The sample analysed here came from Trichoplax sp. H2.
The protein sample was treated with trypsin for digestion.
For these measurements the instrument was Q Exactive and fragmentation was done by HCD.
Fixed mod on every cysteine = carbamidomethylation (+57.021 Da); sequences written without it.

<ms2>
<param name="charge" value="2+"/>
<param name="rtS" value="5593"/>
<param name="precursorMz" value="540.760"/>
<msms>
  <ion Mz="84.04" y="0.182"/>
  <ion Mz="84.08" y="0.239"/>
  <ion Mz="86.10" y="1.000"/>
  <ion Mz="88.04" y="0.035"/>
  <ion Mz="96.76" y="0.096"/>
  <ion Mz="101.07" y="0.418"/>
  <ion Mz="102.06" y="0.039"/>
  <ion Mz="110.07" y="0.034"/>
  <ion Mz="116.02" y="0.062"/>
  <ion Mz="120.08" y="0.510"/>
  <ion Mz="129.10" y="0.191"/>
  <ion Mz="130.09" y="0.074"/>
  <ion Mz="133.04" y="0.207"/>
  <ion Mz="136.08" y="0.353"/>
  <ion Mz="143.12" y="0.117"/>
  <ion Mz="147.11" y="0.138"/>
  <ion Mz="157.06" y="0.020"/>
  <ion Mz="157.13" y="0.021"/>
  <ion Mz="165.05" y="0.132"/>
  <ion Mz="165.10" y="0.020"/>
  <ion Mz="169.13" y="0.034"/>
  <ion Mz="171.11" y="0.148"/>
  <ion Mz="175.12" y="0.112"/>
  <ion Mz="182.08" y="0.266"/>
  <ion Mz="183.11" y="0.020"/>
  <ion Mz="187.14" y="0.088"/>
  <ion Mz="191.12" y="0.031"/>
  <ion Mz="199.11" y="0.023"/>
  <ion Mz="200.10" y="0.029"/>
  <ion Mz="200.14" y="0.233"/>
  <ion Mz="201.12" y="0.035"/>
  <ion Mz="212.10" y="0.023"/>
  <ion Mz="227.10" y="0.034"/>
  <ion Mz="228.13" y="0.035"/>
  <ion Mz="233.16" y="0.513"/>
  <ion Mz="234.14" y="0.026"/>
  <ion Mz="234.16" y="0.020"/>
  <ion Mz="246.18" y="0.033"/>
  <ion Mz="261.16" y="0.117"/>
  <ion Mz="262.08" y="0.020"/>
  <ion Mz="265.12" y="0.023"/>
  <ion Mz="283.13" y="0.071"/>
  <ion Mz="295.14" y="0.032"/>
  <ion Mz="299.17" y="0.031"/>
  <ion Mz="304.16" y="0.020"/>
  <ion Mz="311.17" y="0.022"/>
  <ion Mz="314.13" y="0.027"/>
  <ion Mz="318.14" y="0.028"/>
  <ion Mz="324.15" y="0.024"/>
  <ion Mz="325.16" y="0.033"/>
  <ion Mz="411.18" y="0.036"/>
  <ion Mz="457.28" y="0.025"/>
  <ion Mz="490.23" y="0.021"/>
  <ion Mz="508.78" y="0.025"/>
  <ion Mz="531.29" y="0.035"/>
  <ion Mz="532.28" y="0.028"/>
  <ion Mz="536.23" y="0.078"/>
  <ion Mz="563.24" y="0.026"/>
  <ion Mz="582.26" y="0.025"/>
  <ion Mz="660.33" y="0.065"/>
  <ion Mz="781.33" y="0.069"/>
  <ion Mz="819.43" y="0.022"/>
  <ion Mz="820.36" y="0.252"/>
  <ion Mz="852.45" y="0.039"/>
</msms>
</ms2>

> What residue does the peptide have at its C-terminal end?
Arginine, written R.

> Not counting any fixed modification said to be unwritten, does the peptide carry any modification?
Negative.

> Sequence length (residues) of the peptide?
8 residues.

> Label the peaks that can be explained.
| m/z | ion |
|---|---|
| 175.12 | y1 |
| 304.16 | y2 |
| 531.29 | y4 |
| 660.33 | y5 |
| 820.36 | y6 |
| 261.16 | b2 |
| 233.16 | a2 |
| 84.04 | imm. E-H2O |
| 86.10 | imm. L/I |
| 101.07 | imm. Q |
| 102.06 | imm. E |
| 120.08 | imm. F |
| 133.04 | imm. C(cam) |

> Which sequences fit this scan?
LFCEQVER (confidence 0.90)

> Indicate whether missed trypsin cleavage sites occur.
No site was missed.

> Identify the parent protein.
Vesicle-fusing ATPase (TRIADDRAFT_22168, B3RRZ0, Trichoplax adhaerens), residues 527 to 534.

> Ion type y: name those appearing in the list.
y1, y2, y4, y5 and y6.

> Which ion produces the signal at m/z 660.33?
m/z 660.33 is assigned as y5, that is, the last 5 residues (EQVER), charge 1+.